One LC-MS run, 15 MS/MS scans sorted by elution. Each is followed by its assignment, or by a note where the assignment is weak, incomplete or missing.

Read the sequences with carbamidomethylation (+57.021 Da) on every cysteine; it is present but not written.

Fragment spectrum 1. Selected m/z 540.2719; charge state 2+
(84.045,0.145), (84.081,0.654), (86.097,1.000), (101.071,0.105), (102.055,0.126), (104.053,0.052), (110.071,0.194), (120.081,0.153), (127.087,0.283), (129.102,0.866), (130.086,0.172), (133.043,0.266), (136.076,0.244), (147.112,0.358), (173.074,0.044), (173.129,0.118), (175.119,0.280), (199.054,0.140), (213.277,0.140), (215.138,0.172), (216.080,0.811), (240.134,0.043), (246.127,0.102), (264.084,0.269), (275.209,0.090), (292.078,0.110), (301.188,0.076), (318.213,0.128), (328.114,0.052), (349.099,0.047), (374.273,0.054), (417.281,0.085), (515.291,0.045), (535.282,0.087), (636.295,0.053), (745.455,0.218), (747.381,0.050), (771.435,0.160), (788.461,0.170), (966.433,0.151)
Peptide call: CMGNSIVK[Carbamyl]K
Conf.: 90%
Matched intensity: 53%; Protein: PDZ domain-containing protein (DPMN_083918, A0A9D3Y9V6); Order not fixed by the main ion series: C1-M2, N4-I6
Fragment assignments: imm L/I = 86.10, y1-18 = 129.10, imm K-17 = 84.08, y1 = 147.11, a2 = 264.08, a1 = 133.04, y1-17 = 130.09, y7 = 788.46, y7-17 = 771.44, y2 = 318.21, b2 = 292.08, y3 = 417.28, y2-17 = 301.19, imm M = 104.05, b3 = 349.10

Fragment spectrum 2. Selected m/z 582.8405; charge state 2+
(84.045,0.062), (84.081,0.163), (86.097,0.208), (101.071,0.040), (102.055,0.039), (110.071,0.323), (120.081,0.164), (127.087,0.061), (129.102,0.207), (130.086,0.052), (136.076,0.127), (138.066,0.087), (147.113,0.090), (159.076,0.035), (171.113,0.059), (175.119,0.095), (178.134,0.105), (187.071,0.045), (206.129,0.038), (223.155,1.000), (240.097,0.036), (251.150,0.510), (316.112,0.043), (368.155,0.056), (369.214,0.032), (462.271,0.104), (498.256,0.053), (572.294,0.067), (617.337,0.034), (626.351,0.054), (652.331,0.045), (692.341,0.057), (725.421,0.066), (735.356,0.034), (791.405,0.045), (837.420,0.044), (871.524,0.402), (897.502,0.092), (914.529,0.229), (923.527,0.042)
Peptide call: unknown

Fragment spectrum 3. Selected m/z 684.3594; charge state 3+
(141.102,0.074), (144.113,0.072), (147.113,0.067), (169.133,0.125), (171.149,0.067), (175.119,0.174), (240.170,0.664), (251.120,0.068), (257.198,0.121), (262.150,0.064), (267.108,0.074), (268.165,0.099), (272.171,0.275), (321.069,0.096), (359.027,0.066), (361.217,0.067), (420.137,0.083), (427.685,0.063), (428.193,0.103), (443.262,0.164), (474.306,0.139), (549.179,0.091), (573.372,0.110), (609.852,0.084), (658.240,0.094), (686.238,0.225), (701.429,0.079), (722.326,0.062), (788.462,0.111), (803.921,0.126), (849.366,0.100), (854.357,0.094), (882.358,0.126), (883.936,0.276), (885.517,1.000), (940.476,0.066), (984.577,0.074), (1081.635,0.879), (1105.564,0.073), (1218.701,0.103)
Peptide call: K[Carbamyl]LCCVEHPVPSQVIVSR
Conf.: 65%
Other possibilities: [Carbamyl]-KLCCVEHPVPSQVIVSR (25%)
Protein: Piwi (DPMN_150059, A0A9D4J1P3)
Fragment assignments under the best match: y8 = 885.52, y10 = 1081.64, y15(2+) = 883.94, y1 = 175.12, y8(2+) = 443.26, y4 = 474.31, y14(2+) = 803.92, a2 = 257.20, y7 = 788.46, y5 = 573.37, b3-17 = 428.19, y11 = 1218.70, b2-17 = 268.17, int(CC) = 321.07, int(CCVE) = 549.18, y11(2+) = 609.85, int(CCV) = 420.14, y6 = 701.43, y9 = 984.58, int(EH) = 267.11, a1 = 144.11, y3 = 361.22, y16(2+) = 940.48, y2 = 262.15

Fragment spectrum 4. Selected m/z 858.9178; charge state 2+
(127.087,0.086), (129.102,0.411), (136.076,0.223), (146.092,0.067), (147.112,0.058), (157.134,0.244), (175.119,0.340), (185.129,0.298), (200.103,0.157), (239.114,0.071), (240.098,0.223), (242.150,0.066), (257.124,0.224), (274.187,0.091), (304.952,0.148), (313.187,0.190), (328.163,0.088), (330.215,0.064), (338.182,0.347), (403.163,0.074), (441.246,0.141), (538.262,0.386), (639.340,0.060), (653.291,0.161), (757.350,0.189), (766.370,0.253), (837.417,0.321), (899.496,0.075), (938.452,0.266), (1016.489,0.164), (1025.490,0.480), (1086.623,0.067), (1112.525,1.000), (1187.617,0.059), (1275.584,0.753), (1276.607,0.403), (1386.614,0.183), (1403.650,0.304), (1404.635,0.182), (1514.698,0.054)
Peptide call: LAQQYSSTALDAEYR as its M+1 isotope
Conf.: 99%
Matched intensity: 73%; Order not fixed by the main ion series: L1-A2, A12-E13
Fragment assignments: y10 = 1112.53, y11 = 1275.58, y9 = 1025.49, y4 = 538.26, y2 = 338.18, y1 = 175.12, y7 = 837.42, y12 = 1403.65, b2 = 185.13, y8 = 938.45, y6 = 766.37, a2 = 157.13, int(QQ) = 257.12, imm Y = 136.08, b3 = 313.19, y13-18(2+) = 757.35, y12-17 = 1386.61, y5 = 653.29, int(AQ) = 200.10, b4 = 441.25, int(AQQ) = 328.16

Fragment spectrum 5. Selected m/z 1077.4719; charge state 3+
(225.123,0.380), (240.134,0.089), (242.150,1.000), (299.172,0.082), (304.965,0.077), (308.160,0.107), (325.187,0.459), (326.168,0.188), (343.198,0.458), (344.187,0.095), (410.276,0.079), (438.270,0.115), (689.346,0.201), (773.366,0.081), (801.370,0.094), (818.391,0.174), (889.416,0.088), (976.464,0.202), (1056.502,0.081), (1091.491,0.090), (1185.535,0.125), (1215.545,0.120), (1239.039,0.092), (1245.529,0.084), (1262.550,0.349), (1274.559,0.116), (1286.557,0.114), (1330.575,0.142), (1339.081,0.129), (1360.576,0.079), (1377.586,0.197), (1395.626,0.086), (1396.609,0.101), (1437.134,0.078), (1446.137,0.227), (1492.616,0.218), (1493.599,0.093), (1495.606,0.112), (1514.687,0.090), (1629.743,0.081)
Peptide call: LQTLEAS[Phospho]TENRNSTIDDGNDSAEKVEENA
Conf.: 35%
Other possibilities: LQTLEASTENRNS[Phospho]TIDDGNDSAEKVEENA (30%); LQTLEAST[Phospho]ENRNSTIDDGNDSAEKVEENA (15%); LQTLEASTENRNST[Phospho]IDDGNDSAEKVEENA (10%)
Protein: Coronin (DPMN_178952, A0A9D4EDQ1)
Fragment assignments under the best match: b2 = 242.15, b3-18 = 325.19, b3 = 343.20, b2-17 = 225.12, y12 = 1262.55, y27-98(2+) = 1446.14, y14 = 1492.62, y9 = 976.46, y6 = 689.35, y13 = 1377.59, b3-17 = 326.17, y7 = 818.39, y25-98(2+) = 1339.08, y24-98(2+) = 1274.56, b4-18 = 438.27, y7-17 = 801.37, y23-98(2+) = 1239.04, y10 = 1091.49, y8 = 889.42, y26-98(2+) = 1395.63, y12-17 = 1245.53, y13-17 = 1360.58

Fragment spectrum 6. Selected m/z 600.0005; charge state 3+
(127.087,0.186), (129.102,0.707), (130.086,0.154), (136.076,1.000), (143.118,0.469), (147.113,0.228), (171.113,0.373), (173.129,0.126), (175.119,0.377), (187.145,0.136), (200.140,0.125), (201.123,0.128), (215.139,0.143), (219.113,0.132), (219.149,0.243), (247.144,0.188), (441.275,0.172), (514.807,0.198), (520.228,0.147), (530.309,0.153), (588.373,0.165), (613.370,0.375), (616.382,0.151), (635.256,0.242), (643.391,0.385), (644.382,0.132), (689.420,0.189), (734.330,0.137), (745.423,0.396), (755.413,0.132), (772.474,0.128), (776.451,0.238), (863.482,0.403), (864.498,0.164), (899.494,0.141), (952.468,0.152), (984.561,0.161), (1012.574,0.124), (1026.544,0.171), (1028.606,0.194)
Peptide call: IK[Carbamyl]EKMVYSSTLNTLK
Conf.: 15%
Other possibilities: IKEK[Carbamyl]MVYSSTLNTLK (15%); [Carbamyl]-IKEKMVYSSTLNTLK (5%)
Fragment assignments under the best match: imm Y = 136.08, y1-18 = 129.10, y8 = 863.48, y7 = 776.45, y1 = 147.11, y6 = 689.42, y9 = 1026.54, y5 = 588.37, y1-17 = 130.09, precursor(2+) = 899.49, b6-17 = 755.41

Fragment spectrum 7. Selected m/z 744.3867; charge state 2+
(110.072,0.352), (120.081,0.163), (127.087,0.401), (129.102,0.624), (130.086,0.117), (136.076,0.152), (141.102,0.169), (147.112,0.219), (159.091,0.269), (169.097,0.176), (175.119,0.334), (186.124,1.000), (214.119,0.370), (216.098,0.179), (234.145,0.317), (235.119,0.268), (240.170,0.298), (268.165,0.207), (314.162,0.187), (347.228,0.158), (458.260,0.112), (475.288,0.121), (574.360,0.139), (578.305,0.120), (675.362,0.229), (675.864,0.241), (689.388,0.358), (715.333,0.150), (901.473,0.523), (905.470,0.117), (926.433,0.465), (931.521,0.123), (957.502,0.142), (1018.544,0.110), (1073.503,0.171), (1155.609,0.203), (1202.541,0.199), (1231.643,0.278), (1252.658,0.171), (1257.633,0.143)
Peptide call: NVGGWNK[Carbamyl]DVQLSK
Conf.: 65%
Other possibilities: [Carbamyl]-NVGGWNKDVQLSK (20%)
Protein: Amine oxidase domain-containing protein (DPMN_036976, A0A9D4MCL2)
Fragment assignments under the best match: a2 = 186.12, y1-18 = 129.10, b2 = 214.12, y6 = 689.39, y2 = 234.15, imm W = 159.09, y1 = 147.11, y3 = 347.23, y11-17 = 1257.63, y8-17 = 957.50, y5 = 574.36, y4 = 475.29, y1-17 = 130.09, y4-17 = 458.26

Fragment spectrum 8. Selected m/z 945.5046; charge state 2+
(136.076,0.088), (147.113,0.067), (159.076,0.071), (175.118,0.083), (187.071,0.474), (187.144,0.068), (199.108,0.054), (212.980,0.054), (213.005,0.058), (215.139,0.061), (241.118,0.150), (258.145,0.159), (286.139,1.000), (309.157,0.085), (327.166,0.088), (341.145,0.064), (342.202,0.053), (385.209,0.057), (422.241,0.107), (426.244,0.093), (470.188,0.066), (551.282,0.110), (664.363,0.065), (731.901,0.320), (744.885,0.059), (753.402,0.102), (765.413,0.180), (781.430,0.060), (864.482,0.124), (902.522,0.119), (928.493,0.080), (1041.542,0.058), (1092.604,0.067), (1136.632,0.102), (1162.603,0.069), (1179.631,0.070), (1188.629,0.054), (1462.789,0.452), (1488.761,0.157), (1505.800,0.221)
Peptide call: DAVVPTQSGK[Carbamyl]VTLEFQK
Conf.: 90%
Matched intensity: 64%; Protein: Transglutaminase-like domain-containing protein (DPMN_165243, A0A9D4EVQ6); Order not fixed by the main ion series: D1-A2, P5-Q7, G9-K10, F15-Q16
Fragment assignments: b3 = 286.14, b2 = 187.07, y13 = 1505.80, y6 = 765.41, a3 = 258.15, y13-17 = 1488.76, y7 = 864.48, y4 = 551.28, y3 = 422.24, y13(2+) = 753.40, int(PTQ) = 327.17, int(PTQ-18) = 309.16, a2 = 159.08, y10 = 1179.63, y10-17 = 1162.60, int(TL-28) = 187.14, y9 = 1092.60, y1 = 147.11, y5 = 664.36, int(TL) = 215.14, y13-17(2+) = 744.89, b4 = 385.21, int(PT) = 199.11

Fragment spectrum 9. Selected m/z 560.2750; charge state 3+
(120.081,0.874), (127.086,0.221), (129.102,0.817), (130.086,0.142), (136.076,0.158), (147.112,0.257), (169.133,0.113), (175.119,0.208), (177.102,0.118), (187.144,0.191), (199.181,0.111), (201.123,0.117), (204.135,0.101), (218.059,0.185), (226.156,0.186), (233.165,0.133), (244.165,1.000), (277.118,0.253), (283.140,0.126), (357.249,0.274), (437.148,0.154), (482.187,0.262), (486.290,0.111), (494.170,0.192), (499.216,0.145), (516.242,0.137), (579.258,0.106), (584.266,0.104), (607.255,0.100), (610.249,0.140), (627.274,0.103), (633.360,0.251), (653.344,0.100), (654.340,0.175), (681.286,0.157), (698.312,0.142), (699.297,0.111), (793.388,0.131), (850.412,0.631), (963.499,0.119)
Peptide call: ETDK[Carbamyl]QALGCFELPK
Conf.: 85%
Other possibilities: [Carbamyl]-ETDKQALGCFELPK (5%)
Matched intensity: 69%; Protein: Uncharacterized protein (DPMN_101509, A0A9D4R964); Order not fixed by the main ion series: E1-A6
Fragment assignments under the best match: y2 = 244.17, imm F = 120.08, y1-18 = 129.10, y7 = 850.41, y3 = 357.25, y1 = 147.11, int(FE) = 277.12, y5 = 633.36, int(GCFE) = 494.17, y2-18 = 226.16, int(GC) = 218.06, int(CFE) = 437.15, b4-18 = 499.22, y1-17 = 130.09, b6-18 = 698.31, int(TDK[Carbamyl]Q) = 516.24, y6 = 793.39, y8 = 963.50, y4 = 486.29, b6-17 = 699.30, b5-18 = 627.27

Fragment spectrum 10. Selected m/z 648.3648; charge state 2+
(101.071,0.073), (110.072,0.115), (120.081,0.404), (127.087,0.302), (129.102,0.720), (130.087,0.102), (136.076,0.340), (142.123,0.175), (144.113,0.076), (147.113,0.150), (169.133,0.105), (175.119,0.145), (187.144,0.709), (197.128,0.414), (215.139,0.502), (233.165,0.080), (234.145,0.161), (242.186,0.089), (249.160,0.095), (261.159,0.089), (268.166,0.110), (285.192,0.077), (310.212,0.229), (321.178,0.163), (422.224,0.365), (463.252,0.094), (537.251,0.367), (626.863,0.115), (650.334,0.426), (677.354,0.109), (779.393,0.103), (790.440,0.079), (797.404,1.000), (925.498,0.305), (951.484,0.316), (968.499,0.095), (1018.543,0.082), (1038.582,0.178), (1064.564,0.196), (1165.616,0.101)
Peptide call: ITLK[Carbamyl]FIDTSSK
Conf.: 90%
Matched intensity: 72%; Protein: Ribosomal protein L3 (DPMN_024036, A0A9D4LP06); Order not fixed by the main ion series: I1-T2
Fragment assignments: y7 = 797.40, y1-18 = 129.10, a2 = 187.14, b2 = 215.14, y6 = 650.33, b2-18 = 197.13, imm F = 120.08, y5 = 537.25, y4 = 422.22, y8-17 = 951.48, b3-18 = 310.21, y9-17 = 1064.56, y3 = 321.18, y2 = 234.15, y1 = 147.11, y7-18 = 779.39, y1-17 = 130.09, y10-17 = 1165.62, y8 = 968.50, int(FI) = 261.16, int(FI-28) = 233.17, int(LK[Carbamyl]) = 285.19

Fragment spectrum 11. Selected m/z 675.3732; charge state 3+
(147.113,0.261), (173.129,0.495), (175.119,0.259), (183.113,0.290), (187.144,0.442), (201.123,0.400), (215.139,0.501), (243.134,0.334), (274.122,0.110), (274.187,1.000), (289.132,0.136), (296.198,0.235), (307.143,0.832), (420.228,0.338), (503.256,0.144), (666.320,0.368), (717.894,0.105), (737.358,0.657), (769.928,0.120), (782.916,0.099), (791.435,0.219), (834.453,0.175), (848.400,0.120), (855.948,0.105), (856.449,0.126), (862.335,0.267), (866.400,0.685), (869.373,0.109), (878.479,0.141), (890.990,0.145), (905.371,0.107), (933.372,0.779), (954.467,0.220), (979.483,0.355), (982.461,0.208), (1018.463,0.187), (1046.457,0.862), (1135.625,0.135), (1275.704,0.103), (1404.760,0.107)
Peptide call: VTLEFQK[Carbamyl]TRPTFILCK
Conf.: 90%
Matched intensity: 32%; Protein: Transglutaminase-like domain-containing protein (DPMN_165243, A0A9D4EVQ6); Order not fixed by the main ion series: V1-T2, Q6-K7, T8-R9, P10-I13
Fragment assignments: y2 = 307.14, a2 = 173.13, b2 = 201.12, y3 = 420.23, b2-18 = 183.11, y1 = 147.11, b3-18 = 296.20, y12(2+) = 791.44, y7 = 878.48, y2-18 = 289.13, y9 = 1135.63, y13(2+) iso1 = 856.45, y13(2+) = 855.95, y11(2+) = 717.89, y12-17(2+) = 782.92

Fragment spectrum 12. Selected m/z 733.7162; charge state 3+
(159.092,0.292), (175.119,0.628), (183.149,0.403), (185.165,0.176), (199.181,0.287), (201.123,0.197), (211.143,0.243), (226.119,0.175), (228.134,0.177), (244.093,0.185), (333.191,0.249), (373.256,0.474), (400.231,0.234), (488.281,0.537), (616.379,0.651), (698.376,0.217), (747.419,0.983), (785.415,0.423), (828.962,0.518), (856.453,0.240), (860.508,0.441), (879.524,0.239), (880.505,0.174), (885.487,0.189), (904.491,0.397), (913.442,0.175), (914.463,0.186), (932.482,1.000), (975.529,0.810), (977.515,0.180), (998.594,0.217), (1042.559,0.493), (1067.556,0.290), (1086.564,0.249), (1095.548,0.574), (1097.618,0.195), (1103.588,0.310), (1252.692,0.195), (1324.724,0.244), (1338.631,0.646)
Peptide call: ILERGESFYQDLMKDVVR as its M+1 isotope
Conf.: 99%
Matched intensity: 63%; Protein: arginine--tRNA ligase (DPMN_108013, A0A9D4K7R2); Order not fixed by the main ion series: I1-S7
Fragment assignments: b8 = 932.48, y6 = 747.42, y8 = 975.53, y5 = 616.38, b11 = 1338.63, y1 = 175.12, b9 = 1095.55, y4 = 488.28, y3 = 373.26, y7 = 860.51, b7 = 785.42, a8 = 904.49, y9 = 1103.59, a9 = 1067.56, a2 = 199.18, y9-17 = 1086.56, int(QD) = 244.09, b15(2+) = 913.44

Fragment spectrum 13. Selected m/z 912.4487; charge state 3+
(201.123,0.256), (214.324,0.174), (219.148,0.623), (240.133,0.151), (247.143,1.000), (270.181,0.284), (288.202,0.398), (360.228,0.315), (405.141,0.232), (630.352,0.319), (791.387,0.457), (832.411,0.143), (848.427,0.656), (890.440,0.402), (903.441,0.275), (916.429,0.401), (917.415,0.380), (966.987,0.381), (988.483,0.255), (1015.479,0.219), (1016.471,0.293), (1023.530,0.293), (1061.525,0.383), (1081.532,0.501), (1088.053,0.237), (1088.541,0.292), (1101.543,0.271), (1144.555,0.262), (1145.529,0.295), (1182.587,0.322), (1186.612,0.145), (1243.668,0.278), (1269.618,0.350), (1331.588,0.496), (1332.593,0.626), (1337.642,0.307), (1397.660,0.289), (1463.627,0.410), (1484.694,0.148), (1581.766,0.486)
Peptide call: no reliable match

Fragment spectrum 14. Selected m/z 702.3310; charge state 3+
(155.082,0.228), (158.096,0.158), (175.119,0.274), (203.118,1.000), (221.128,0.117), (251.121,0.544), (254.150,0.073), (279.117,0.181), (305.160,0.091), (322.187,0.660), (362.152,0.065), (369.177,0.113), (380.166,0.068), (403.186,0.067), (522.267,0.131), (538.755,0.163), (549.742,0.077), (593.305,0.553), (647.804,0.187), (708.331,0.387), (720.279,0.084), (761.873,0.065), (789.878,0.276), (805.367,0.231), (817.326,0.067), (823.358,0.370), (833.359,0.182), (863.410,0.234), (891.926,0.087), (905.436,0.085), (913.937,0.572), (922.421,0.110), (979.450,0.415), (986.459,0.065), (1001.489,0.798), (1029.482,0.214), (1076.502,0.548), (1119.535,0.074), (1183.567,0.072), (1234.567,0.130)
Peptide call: unknown

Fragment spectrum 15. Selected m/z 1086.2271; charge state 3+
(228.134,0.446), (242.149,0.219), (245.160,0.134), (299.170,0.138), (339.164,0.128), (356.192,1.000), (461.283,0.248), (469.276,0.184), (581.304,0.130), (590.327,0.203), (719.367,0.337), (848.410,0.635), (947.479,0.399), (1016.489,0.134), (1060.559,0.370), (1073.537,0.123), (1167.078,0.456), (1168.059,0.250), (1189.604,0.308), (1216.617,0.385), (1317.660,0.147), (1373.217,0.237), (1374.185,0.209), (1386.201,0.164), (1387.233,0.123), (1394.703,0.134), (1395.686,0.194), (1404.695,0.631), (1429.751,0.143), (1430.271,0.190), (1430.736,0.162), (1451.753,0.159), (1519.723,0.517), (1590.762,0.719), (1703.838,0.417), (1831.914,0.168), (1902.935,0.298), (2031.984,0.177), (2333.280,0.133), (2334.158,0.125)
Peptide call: NIQLGQK[Carbamyl]VSTLEAQLADSQELVEEETRGK
Conf.: 90%
Matched intensity: 79%; Protein: Myosin motor domain-containing protein (DPMN_026642, A0A9D4RDQ0); Order not fixed by the main ion series: N1-I2, G5-K7, S9-L11, T26-K29
Fragment assignments: b3 = 356.19, y14 = 1590.76, y7 = 848.41, y12 = 1404.70, y13 = 1519.72, y21(2+) = 1167.08, b2 = 228.13, y15 = 1703.84, y8 = 947.48, y22(2+) = 1216.62, y9 = 1060.56, y6 = 719.37, y10 = 1189.60, y17 = 1902.94, y4 = 461.28, int(IQ) = 242.15, y5 = 590.33, b4 = 469.28, y18 = 2031.98, y16 = 1831.91, y25-17(2+) = 1386.20, y11 = 1317.66, int(QLG) = 299.17, y18(2+) = 1016.49, y25(2+) = 1394.70, b3-17 = 339.16

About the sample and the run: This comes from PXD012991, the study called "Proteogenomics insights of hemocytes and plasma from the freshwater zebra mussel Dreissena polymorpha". Taxonomy: Dreissena polymorpha. Proteins run briefly into SDS-PAGE, excised as a single band, trypsin digested; peptides analysed by LC-MS/MS on a Q Exactive HF. The protein sample was treated with trypsin for digestion.